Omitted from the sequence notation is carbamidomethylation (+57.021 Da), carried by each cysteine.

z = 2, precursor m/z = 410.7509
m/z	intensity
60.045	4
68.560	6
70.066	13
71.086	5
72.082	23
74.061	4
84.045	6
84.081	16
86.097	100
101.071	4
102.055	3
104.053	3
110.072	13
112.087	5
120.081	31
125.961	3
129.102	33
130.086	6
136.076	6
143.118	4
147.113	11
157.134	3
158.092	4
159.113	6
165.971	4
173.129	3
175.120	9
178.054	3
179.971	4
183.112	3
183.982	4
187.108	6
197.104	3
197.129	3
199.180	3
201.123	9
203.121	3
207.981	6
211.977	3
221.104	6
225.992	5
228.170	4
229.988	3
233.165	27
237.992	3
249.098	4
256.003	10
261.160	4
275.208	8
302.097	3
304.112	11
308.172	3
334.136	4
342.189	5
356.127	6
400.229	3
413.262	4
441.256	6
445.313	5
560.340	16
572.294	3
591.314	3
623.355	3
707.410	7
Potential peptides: {"LFDAVKK": "99%"}
Calculated monoisotopic mass: 819.4854 Da
Error: +2.2 ppm
Share of listed intensity explained: 55%
Backbone bonds with an ion: 5 of 6
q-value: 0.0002
Neutral mass: 819.487 Da
Order not fixed by the main ion series: A4-V5
Identified fragments: immonium V at 72.082, immonium K-NH3 at 84.081, immonium L/I at 86.097, immonium F at 120.081, y1-H2O+ at 129.102, y1-NH3+ at 130.086, y1+ at 147.113, int. VK at 228.170, a2+ at 233.165, b2+ at 261.160, y2+ at 275.208, y4+ at 445.313, y5+ at 560.340, y6+ at 707.410

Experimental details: Origin (species): Arabidopsis thaliana. Enzyme used for proteolysis: trypsin.